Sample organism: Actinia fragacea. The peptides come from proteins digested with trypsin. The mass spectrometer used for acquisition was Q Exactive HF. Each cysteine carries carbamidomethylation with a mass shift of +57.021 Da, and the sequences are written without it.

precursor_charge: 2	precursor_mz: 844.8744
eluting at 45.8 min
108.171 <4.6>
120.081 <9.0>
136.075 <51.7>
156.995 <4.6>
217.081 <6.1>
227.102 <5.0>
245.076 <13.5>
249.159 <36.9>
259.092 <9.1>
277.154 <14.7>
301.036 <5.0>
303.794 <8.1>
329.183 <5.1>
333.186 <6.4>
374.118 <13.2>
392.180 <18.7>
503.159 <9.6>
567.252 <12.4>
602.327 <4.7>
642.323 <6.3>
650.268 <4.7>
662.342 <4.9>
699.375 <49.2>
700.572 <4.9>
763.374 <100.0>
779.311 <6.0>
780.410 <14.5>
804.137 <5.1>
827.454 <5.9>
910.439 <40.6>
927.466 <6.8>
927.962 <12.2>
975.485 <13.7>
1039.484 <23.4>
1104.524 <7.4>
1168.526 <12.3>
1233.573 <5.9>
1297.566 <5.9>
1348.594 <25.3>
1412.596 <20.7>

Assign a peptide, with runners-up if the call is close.
1. YLDEEEFPVSM[Oxidation]TGR - secure

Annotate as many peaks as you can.
imm. F = 120.081, imm. Y = 136.075, int DE-28 = 217.081, int DE = 245.076, a2 = 249.159, int EE = 259.092, b2 = 277.154, y3 = 333.186, int DEE = 374.118, b3 = 392.180, int DEEE = 503.159, y5 = 567.252, y6-64 = 602.327, b5 = 650.268, y7-64 = 699.375, y7 = 763.374, b6 = 779.311, y8 = 910.439, y9-64 = 975.485, y9 = 1039.484, y10-64 = 1104.524, y10 = 1168.526, y11-64 = 1233.573, y11 = 1297.566, y12-64 = 1348.594, y12 = 1412.596

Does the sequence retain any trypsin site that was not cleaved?
Zero.

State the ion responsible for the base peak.
The m/z 763.374 peak is y7, meaning the last 7 residues (PVSMTGR), charge 1+.

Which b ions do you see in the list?
b2, b3, b5 and b6.